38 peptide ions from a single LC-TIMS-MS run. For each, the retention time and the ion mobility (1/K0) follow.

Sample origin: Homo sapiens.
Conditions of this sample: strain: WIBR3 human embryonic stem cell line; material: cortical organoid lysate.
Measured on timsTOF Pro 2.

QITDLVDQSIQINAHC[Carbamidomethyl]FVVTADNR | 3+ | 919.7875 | 66.6 min | 0.969
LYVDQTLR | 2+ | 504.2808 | 32.1 min | 0.836
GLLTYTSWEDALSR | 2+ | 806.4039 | 70.7 min | 1.023
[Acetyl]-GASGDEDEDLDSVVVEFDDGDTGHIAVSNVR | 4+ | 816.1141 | 45.6 min | 0.947
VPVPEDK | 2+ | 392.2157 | 10.8 min | 0.711
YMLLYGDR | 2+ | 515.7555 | 43.8 min | 0.833
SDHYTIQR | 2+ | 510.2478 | 7.6 min | 0.822
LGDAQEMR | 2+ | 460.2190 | 10.7 min | 0.767
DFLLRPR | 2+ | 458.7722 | 32.9 min | 0.805
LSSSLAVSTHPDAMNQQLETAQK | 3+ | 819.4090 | 42.1 min | 0.925
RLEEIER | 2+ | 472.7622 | 10.6 min | 0.807
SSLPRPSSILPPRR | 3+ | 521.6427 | 34.3 min | 0.810
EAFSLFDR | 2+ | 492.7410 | 52.1 min | 0.777
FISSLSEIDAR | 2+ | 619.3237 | 48.6 min | 0.896
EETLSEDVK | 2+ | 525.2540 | 16.8 min | 0.821
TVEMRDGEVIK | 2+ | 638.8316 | 19.4 min | 0.902
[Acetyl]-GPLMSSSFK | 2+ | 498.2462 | 29.4 min | 0.794
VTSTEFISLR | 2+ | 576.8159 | 46.3 min | 0.856
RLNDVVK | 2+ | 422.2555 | 7.3 min | 0.784
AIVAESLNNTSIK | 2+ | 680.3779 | 37.8 min | 0.931
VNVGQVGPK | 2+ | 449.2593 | 14.9 min | 0.773
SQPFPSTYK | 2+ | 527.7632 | 23.5 min | 0.818
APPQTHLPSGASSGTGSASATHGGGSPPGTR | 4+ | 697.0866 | 19.2 min | 0.950
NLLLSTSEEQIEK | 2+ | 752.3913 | 46.6 min | 0.985
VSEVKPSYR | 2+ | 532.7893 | 8.6 min | 0.870
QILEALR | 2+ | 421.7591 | 34.1 min | 0.778
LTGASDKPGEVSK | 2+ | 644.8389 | 7.8 min | 0.919
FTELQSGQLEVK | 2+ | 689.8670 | 40.6 min | 0.948
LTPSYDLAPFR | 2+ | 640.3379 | 54.5 min | 0.897
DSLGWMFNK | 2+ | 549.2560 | 58.7 min | 0.825
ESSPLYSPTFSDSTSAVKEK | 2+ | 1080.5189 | 41.8 min | 1.177
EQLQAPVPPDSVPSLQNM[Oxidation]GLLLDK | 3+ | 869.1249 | 84.5 min | 0.902
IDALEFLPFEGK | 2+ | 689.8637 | 78.6 min | 0.919
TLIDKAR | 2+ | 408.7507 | 8.2 min | 0.760
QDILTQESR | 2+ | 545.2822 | 17.9 min | 0.837
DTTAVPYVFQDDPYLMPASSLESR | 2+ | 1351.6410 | 84.5 min | 1.247
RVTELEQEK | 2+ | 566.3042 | 7.4 min | 0.852
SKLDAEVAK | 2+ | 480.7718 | 8.1 min | 0.831